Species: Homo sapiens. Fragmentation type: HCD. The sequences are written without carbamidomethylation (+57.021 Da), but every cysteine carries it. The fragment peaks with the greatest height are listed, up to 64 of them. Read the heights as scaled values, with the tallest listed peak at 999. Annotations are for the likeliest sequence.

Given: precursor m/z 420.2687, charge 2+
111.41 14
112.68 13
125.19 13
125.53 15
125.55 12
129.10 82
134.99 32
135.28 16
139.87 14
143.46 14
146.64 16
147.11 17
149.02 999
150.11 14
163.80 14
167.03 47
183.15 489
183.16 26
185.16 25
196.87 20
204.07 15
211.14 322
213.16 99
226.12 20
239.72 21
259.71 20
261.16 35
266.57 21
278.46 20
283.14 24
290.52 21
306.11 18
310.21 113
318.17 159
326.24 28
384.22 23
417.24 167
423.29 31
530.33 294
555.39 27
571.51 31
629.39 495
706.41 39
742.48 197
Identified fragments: y1 +K at 147.11; y2 +N at 261.16; y3 +G at 318.17; y4 +V at 417.24; y5 +L at 530.33; y6 +V at 629.39; y7 +L at 742.48; b2 +PL at 211.14; b3 +V at 310.21; b4 +L at 423.29; y1-H2O at 129.10; a2 at 183.15; LV-CO internal at 185.16; LV internal at 213.16; LVL internal at 326.24; LVGN internal at 384.22
Interpretation: PLVLVGNK (prob. 98%)
Mods: none; Theoretical neutral mass: 838.5276 Da; Precursor error: -5.7 ppm; Backbone bonds with an ion: 7 of 7; Residues whose order the peaks leave open: none